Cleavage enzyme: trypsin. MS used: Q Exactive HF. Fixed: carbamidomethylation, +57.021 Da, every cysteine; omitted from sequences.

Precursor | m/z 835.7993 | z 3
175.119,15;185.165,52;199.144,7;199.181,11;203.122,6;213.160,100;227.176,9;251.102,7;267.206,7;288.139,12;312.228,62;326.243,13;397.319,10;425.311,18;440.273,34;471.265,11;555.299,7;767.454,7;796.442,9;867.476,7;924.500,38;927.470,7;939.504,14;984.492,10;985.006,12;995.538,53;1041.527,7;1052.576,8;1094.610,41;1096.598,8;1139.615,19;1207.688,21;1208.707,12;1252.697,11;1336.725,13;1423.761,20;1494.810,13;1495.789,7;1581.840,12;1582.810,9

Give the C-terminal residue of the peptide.
R = arginine.

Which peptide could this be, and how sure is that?
  LVVLINGGSASASEIVAGALQDHKR | secure, 99%

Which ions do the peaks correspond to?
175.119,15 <y1>;185.165,52 <a2>;199.144,7 <internal VV>;199.181,11 <internal LI-CO>;203.122,6 <?>;213.160,100 <b2>;227.176,9 <internal LI>;251.102,7 <?>;267.206,7 <?>;288.139,12 <?>;312.228,62 <b3>;326.243,13 <internal VLI>;397.319,10 <a4>;425.311,18 <b4>;440.273,34 <y3>;471.265,11 <?>;555.299,7 <y4>;767.454,7 <?>;796.442,9 <y6>;867.476,7 <y7>;924.500,38 <y8>;927.470,7 <y19++>;939.504,14 <?>;984.492,10 <y20++>;985.006,12 <?>;995.538,53 <y9>;1041.527,7 <?>;1052.576,8 <?>;1094.610,41 <y10>;1096.598,8 <?>;1139.615,19 <?>;1207.688,21 <y11>;1208.707,12 <?>;1252.697,11 <?>;1336.725,13 <y12>;1423.761,20 <y13>;1494.810,13 <y14>;1495.789,7 <?>;1581.840,12 <y15>;1582.810,9 <?>

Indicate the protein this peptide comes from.
C-terminal processing peptidase-3. Serine peptidase. MEROPS family S41A (SAMN04488557_3628, A0A1I7NU60, Hyphomicrobium facile), residues 290 to 314.

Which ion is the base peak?
Peak at m/z 213.160, assigned b2: the first 2 residues (LV), charge 1+.

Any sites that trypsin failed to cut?
The number of missed sites is 1: after K24.

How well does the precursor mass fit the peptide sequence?
Taking 835.7976 as the calculated m/z, the error equals +2.0 ppm.